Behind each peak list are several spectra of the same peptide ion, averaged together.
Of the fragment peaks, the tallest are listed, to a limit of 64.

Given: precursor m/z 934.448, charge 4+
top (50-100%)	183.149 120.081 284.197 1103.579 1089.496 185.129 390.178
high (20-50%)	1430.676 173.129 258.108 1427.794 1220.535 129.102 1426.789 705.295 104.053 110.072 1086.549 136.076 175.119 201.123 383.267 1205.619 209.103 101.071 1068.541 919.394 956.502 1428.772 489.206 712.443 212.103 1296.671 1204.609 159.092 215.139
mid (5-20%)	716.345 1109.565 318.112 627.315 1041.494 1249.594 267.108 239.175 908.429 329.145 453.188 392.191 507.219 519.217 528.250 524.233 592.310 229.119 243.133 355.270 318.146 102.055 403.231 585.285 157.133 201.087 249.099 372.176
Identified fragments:
390.178,y3 +HAY
519.217,y4 +E
705.295,y5 +W
919.394,y7 +DV
1089.496,y9 +GL
1220.535,y10 +M
1430.676,y12 +PI
185.129,b2 +LA
284.197,b3 +V
383.267,b4 +V
157.133,a2
355.270,a4
258.108,internal GEA
318.112,internal MGE
453.188,internal WEH
524.233,internal WEHA
528.250,internal PLMGE
627.315,internal PIMGLD
101.071,Q immonium
102.055,E immonium
104.053,M immonium
110.072,H immonium
120.081,F immonium
136.076,Y immonium
159.092,W immonium
Interpretation: LAVVSTAN[Deamidated]QDSPLMGEAISGASGFPIMGLDVWEHAY (prob. 0.90)
Modified residues: deamidation on N8 | Elemental formula: C166H252N40O54S2 | Calculated monoisotopic mass: 3733.7644 Da | Bond coverage: 10 of 35 | Residues the ladder does not order: L1-A2, S5-F24, P25-I26, G28-L29, D30-V31, H34-Y36

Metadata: In terms of species, the sample is from Escherichia coli. Ions fragmented via HCD.